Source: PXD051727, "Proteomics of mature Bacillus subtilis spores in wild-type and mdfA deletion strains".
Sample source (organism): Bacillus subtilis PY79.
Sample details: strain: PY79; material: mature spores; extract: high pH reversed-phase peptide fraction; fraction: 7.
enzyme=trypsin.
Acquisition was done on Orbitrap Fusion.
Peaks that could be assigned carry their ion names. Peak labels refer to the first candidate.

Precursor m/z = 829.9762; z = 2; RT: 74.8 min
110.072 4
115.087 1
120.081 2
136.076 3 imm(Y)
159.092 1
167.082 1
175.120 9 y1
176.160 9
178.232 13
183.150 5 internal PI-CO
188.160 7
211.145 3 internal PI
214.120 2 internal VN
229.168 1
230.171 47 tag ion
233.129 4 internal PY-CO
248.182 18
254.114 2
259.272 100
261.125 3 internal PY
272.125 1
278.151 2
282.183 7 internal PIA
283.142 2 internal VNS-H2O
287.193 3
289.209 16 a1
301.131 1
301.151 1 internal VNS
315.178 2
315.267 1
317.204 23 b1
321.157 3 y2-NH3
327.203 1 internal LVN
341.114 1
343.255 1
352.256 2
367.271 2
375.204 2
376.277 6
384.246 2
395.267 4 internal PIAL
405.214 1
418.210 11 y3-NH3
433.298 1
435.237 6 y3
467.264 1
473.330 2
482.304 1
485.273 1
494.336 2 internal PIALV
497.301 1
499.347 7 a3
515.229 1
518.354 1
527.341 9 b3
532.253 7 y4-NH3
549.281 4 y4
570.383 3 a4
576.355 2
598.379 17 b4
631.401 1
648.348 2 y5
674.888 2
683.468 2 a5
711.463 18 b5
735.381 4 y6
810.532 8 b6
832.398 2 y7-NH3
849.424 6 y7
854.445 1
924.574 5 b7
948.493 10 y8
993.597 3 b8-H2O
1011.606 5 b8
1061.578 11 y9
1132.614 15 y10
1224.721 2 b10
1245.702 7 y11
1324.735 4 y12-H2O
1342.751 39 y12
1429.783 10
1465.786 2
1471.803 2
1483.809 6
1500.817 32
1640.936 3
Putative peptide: (+229.16)-SPIALVNSVNPYR
Estimated confidence: 0.99
Other candidates: none in contention
Modifications: a TMT 6/10/11-plex tag on the N-terminus; Formula: C72[13C]4H124N19[15N]O21; Intensity explained: 57%; Cleavages seen: 11 of 12; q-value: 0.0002; Measured neutral mass: 1657.938 Da; Order not fixed by the main ion series: P11-Y12